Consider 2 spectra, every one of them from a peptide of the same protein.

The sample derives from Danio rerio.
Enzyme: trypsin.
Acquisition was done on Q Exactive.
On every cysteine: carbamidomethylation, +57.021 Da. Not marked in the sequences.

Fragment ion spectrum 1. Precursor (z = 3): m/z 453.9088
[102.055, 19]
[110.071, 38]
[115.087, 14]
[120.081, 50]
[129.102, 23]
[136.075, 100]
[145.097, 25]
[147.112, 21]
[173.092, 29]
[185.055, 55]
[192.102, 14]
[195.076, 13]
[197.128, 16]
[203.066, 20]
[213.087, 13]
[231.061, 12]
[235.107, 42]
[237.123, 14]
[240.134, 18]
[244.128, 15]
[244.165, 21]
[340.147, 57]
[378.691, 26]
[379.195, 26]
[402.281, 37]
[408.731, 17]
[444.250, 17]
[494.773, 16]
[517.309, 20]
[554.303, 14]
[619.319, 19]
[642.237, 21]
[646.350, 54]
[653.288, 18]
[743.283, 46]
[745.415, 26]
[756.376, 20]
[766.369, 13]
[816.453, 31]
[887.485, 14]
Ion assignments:
147.112 → y1
402.281 → y3
517.309 → y4
646.350 → y5
745.415 → y6
816.453 → y7
408.731 → y7²⁺
887.485 → y8
444.250 → y8²⁺
494.773 → y9²⁺
129.102 → y1-H2O
102.055 → a1
244.128 → internal TAA
Call: EELTAAVEDVRK
Estimated probability: 0.99
Next best: none found

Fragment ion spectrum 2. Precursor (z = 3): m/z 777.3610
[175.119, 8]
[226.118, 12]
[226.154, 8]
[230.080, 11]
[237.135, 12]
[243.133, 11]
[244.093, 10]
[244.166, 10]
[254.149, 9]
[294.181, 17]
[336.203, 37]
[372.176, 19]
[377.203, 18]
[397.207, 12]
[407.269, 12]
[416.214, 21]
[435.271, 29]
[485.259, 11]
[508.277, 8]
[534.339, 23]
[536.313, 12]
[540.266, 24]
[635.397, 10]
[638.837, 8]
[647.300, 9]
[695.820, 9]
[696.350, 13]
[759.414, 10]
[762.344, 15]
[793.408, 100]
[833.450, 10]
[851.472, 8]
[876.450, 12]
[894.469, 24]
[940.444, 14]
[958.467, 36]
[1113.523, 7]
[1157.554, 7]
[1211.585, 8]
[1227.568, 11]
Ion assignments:
377.203 → y3
540.266 → y4
696.350 → y6
793.408 → y7
397.207 → y7²⁺
940.444 → y8
336.203 → b3
435.271 → b4
534.339 → b5
1113.523 → b10
1227.568 → b11
695.820 → b12²⁺
876.450 → y8-CH4SO
833.450 → b8-H2O
237.135 → internal VH
254.149 → internal PGV
647.300 → internal PGVYTE
Call: VVHVVTSEM(+15.99)DNYM(+15.99)PGVYTEK
Estimated probability: 0.99
Next best: none found

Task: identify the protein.
Catenin alpha-1 (ctnna1, Q9PVF8).

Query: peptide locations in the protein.
EELTAAVEDVRK (88-99), VVHVVTSEMDNYMPGVYTEK (552-571).

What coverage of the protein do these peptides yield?
32 of 907 residues; coverage 4%.